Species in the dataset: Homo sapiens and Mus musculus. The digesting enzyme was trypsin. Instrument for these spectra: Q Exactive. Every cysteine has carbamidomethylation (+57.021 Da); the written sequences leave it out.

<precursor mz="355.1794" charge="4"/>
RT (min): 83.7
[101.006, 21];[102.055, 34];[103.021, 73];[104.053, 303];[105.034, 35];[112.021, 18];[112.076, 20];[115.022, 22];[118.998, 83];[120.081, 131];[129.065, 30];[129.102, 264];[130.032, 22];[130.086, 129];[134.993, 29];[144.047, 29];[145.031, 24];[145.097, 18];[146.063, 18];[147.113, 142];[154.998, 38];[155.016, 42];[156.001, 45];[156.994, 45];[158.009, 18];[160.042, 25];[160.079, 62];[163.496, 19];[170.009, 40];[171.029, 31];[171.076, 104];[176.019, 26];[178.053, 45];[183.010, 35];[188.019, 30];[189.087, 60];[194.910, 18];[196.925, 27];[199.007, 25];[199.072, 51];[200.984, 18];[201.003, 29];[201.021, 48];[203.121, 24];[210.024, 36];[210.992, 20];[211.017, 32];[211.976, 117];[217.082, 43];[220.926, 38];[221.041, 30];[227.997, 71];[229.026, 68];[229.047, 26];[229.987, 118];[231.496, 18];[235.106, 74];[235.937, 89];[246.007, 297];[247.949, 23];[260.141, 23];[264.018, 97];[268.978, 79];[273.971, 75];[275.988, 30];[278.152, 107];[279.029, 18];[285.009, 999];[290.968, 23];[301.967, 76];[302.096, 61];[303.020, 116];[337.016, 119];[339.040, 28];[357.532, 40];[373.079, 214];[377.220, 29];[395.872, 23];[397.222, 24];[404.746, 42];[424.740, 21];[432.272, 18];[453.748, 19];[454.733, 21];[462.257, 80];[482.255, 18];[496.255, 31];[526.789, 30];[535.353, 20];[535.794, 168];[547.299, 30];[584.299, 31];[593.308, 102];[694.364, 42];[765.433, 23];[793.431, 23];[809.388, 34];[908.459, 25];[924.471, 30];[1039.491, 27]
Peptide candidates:
1. MTDFDRFKVMK, probability 0.99
Formula: C63H100N16O17S2
Precursor mass error: -0.6 ppm
Matched intensity: 26%
Backbone bonds with an ion: 7 of 10
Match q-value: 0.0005
Measured neutral mass: 1416.688 Da
Labelled peaks:
104.053,immonium M
129.102,y1-H2O
535.794,y8(2+)
147.113,y1
120.081,immonium F
130.086,y1-NH3
278.152,y2
593.308,y9(2+)
462.257,y7(2+)
404.746,y6(2+)
357.532,y8(3+)
584.299,y9-H2O(2+)
547.299,int(DRFK)
526.789,y8-H2O(2+)
377.220,y3
260.141,y2-H2O
395.872,y9(3+)
453.748,y7-NH3(2+)
432.272,int(RFK)